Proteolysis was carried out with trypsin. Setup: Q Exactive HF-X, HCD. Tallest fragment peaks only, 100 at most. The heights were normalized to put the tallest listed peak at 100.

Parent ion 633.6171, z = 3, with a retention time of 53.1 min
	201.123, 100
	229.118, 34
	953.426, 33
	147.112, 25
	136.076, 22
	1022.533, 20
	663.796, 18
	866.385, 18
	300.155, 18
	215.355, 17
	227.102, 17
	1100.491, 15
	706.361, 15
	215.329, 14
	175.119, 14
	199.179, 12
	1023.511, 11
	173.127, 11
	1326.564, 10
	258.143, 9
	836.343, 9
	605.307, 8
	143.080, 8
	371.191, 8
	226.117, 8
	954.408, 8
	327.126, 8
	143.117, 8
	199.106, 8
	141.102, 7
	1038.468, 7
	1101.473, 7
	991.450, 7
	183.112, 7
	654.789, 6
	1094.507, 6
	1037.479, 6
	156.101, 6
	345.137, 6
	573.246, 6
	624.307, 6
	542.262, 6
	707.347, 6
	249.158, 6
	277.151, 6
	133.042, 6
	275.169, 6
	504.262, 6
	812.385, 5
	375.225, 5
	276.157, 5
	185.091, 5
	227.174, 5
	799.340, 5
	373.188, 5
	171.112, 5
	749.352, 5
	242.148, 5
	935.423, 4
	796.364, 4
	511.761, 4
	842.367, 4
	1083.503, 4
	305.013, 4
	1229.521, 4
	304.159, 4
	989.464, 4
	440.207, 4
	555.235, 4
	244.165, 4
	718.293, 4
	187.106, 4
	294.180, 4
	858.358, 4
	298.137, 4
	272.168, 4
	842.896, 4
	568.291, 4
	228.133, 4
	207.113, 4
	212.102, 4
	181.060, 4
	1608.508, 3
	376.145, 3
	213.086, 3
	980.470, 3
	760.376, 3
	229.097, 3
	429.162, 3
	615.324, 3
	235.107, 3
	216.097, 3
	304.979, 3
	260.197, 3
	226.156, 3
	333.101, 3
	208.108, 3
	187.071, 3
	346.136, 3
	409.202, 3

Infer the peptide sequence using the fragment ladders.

The precursor is at m/z 633.6171, its charge is 3+, and its neutral mass is 1897.829 Da.

In the y series, reading runs from the C-terminus and begins at water plus a proton (19.018):
y1 147.112: +128.094 = K
y2 276.157: +129.045 = E
y3 375.225: +99.068 = V
y4 504.262: +129.037 = E
y5 605.307: +101.045 = T
y6 706.361: +101.054 = T
y7 866.385: +160.024 = C(+57.02)
y8 953.426: +87.041 = S
y9 1100.491: +147.065 = F
y10 1229.521: +129.030 = E
y11 1326.564: +97.043 = P
Gap between the last y ion and the whole peptide (MH+): 572.27 = a gap, not read here

b-ion ladder, read starting at the N-terminus, from a single proton (1.007):
b2 229.118: +228.111 = a mass that would fit D + L/I, or E + V, or M + P
b3 300.155: +71.037 = A
b4 371.191: +71.036 = A
b6 573.246: +202.055 = a mass that would fit D + S
b8 799.340: +226.094 = a mass that would fit E + P

From these steps alone: {228.111}AA{202.055}PEFSC(cam)TTEVEK.

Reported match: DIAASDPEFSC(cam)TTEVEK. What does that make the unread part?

The gap of 228.111 is DI, calculated 228.111.
The gap of 202.055 is SD, calculated 202.059.
Total: 1897.825 Da calculated, 1897.829 Da from the precursor.

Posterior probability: 0.99
Matched peaks: 147.112 (y(1) +K), 276.157 (y(2) +E), 375.225 (y(3) +V), 504.262 (y(4) +E), 605.307 (y(5) +T), 706.361 (y(6) +T), 866.385 (y(7) +C(cam)), 953.426 (y(8) +S), 1100.491 (y(9) +F), 1229.521 (y(10) +E), 1326.564 (y(11) +P), 663.796 (y(11)^2), 229.118 (b(2) +DI), 300.155 (b(3) +A), 371.191 (b(4) +A), 573.246 (b(6) +SD), 799.340 (b(8) +PE), 258.143 (y(2)-H2O), 935.423 (y(8)-H2O), 654.789 (y(11)-H2O^2), 440.207 (b(5)-H2O), 555.235 (b(6)-H2O), 201.123 (a(2)), 143.080 (int(AA)), 185.091 (int(DP-CO)), 199.106 (int(PE-CO)), 207.113 (int(FS-CO)), 213.086 (int(DP)), 227.102 (int(PE)), 235.107 (int(FS)), 345.137 (int(AASD)), 429.162 (int(SDPE)), 133.042 (imm. C(cam))